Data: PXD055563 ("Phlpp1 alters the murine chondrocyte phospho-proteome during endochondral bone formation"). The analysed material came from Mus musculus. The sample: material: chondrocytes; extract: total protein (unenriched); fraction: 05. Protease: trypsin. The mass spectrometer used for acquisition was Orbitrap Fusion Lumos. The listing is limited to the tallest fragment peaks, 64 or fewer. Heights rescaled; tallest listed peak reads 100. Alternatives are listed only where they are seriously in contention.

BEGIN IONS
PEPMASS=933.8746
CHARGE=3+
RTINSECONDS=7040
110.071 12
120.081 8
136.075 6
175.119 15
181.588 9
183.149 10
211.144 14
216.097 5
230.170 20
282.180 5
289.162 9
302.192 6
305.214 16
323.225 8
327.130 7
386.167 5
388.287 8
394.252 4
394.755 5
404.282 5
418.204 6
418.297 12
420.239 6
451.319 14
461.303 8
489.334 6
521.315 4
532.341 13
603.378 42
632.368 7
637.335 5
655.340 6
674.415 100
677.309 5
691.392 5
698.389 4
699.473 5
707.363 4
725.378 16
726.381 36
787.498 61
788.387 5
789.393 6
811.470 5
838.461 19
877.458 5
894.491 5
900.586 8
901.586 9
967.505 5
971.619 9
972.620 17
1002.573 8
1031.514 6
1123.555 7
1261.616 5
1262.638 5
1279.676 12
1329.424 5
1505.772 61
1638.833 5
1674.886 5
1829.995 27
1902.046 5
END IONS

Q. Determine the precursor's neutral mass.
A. The m/z less the proton mass (1.00728), all multiplied by 3, is 2798.602 Da.

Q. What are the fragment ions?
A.
  175.119 y1
  1279.676 y8
  1505.772 y10
  461.303 b2
  532.341 b3
  603.378 b4
  674.415 b5
  787.498 b6
  900.586 b7
  971.619 b8
  183.149 int. PL-CO
  211.144 int. PL
  282.180 int. LAP
  691.392 int. K(tmtpro)EE
  305.214 tag ion
  901.586 b7 M+1

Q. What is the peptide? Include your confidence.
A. (tmtpro)-GVAAALLAPLLPEGVK(tmtpro)EEEER
Confidence: confident, 98%
Next best: nothing close
Further peaks fit a co-eluting peptide: (tmtpro)-DFSALESQLQDTQELLQEENR (3+), giving y2 289.162, y3 418.204, b4 725.378, y6 788.387, b5 838.461, b6 967.505